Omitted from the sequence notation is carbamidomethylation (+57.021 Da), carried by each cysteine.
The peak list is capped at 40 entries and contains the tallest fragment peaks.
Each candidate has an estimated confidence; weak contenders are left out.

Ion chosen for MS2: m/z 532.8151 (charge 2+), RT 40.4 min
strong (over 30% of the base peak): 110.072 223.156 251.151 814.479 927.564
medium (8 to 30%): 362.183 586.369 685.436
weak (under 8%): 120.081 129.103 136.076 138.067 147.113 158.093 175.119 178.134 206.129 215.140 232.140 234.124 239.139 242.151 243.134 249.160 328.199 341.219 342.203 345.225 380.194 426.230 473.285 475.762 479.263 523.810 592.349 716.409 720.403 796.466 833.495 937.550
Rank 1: HLEVLQLGR (prob. 99%)
Mods: none
Elemental formula: C47H81N15O13
Theoretical neutral mass: 1063.6138 Da
Precursor error: +1.7 ppm
Backbone bonds with an ion: 8 of 8
Protein's organism: Homo sapiens
Ion assignments: 110.072 -> Imm-H | 158.093 -> y1-NH3 | 175.119 -> y1 | 215.140 -> internal-LE-CO | 223.156 -> a2 | 232.140 -> y2 | 242.151 -> internal-LQ | 243.134 -> internal-LE | 251.151 -> b2 | 328.199 -> y3-NH3 | 341.219 -> internal-VLQ | 342.203 -> internal-LEV | 345.225 -> y3 | 362.183 -> b3-H2O | 380.194 -> b3 | 473.285 -> y4 | 479.263 -> b4 | 523.810 -> p-H2O++ | 586.369 -> y5 | 592.349 -> b5 | 685.436 -> y6 | 720.403 -> b6 | 796.466 -> y7-H2O | 814.479 -> y7 | 833.495 -> b7 | 927.564 -> y8

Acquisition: Taxon: Homo sapiens. Fragmentation mode: HCD.